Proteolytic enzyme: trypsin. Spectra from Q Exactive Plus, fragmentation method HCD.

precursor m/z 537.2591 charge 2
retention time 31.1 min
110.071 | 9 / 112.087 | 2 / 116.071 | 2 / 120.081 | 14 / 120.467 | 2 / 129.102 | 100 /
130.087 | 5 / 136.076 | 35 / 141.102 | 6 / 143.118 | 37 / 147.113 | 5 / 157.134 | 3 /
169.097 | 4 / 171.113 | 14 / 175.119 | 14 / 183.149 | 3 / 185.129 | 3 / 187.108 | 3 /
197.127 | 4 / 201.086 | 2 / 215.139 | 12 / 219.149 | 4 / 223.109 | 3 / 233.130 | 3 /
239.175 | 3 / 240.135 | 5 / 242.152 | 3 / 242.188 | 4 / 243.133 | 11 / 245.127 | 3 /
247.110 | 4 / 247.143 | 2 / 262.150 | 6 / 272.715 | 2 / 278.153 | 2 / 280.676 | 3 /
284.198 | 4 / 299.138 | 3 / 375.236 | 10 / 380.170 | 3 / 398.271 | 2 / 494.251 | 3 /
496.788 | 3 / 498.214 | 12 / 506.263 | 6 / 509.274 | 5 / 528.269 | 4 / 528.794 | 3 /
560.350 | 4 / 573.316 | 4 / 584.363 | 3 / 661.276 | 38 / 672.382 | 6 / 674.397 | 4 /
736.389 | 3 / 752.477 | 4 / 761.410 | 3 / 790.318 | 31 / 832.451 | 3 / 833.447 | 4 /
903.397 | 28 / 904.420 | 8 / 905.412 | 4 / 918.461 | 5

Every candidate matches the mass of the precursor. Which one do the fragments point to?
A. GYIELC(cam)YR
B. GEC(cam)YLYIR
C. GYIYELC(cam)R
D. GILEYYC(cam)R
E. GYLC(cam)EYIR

Option D: GILEYYC(cam)R.

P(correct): 98%
Matched peaks: R-NH3 immonium (112.087); Y immonium (136.076); a2 (143.118); b2 (171.113); y1 (175.119); b3 (284.198); y3 (498.214); y4 (661.276); y5 (790.318); y6 (903.397)